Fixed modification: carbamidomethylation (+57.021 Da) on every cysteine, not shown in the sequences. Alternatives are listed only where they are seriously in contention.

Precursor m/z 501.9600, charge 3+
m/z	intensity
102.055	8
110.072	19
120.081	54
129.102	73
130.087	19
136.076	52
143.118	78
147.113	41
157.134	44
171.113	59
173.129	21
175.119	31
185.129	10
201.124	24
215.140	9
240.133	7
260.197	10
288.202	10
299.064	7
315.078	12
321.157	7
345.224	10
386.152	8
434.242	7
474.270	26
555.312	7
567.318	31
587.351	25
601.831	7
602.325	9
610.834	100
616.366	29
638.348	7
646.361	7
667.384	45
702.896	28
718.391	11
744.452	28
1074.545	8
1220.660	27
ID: VAISGGFQKLENLK, probability 90%
Modifications: none
Mass error: +8.3 ppm
Share of listed intensity explained: 73%
Protein's organism: Homo sapiens
Stretches of unproven order: G5-Q8, L10-N12
Explained peaks: 147.113 = y1; 260.197 = y2; 616.366 = y5; 744.452 = y6; 567.318 = y10^2+; 1220.660 = y11; 610.834 = y11^2+; 667.384 = y12^2+; 702.896 = y13^2+; 171.113 = b2; 129.102 = y1-H2O; 130.087 = y1-NH3; 601.831 = y11-H2O^2+; 602.325 = y11-NH3^2+; 143.118 = a2; 157.134 = int(AI-CO); 173.129 = int(IS-CO); 185.129 = int(AI); 201.124 = int(IS); 102.055 = E immonium; 120.081 = F immonium

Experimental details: The analysed material came from Homo sapiens. The study maps proteome changes in primary human peripheral blood mononuclear cells after inflammatory stimulation and after additional treatment with the anti-inflammatory drug dexamethasone. This dataset holds only the cytoplasmic protein fractions of stimulated, dexamethasone-treated cells from three donors, each measured in several runs. Conditions of this sample: material: peripheral blood mononuclear cells; treatment: inflammatory stimulation plus dexamethasone; extract: cytoplasmic proteins. Digestion was done with trypsin. Fragmentation | HCD.